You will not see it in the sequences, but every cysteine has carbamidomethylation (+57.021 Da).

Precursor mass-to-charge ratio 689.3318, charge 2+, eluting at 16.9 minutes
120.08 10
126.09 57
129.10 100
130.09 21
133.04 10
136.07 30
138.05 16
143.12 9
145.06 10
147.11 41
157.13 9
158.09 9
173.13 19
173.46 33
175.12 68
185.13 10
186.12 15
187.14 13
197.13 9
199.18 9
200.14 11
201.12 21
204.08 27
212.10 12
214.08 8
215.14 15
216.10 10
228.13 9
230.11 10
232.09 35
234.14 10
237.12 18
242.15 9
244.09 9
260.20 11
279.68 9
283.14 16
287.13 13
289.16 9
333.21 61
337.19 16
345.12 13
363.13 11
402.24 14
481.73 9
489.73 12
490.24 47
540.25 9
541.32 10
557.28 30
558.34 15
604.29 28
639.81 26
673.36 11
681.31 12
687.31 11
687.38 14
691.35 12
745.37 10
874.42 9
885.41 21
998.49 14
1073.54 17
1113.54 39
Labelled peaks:
y(1)+ +R: 175.12
y(2)+ +N: 289.16
y(3)+ +L: 402.24
y(4)+ +R: 558.34
y(5)+ +D: 673.36
b(2)+ +SG: 145.06
b(3)+ +S: 232.09
b(4)+ +M: 363.13
y(1)-NH3+: 158.09
y(4)-NH3+: 541.32
y(7)-NH3+: 885.41
y(8)-NH3+: 998.49
b(3)-H2O+: 214.08
b(4)-H2O+: 345.12
Top candidate: SGSMLNDDRLNR
How sure: near certain
Elemental formula: C53H92N20O21S
Theoretical neutral mass: 1376.6467 Da
Mass error: +1.7 ppm
Matched intensity: 20%
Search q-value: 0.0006

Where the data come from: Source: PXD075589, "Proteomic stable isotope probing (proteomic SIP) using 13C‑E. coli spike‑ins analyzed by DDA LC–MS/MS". Digestion was done with trypsin. Note that the data were acquired on Orbitrap Fusion with HCD fragmentation.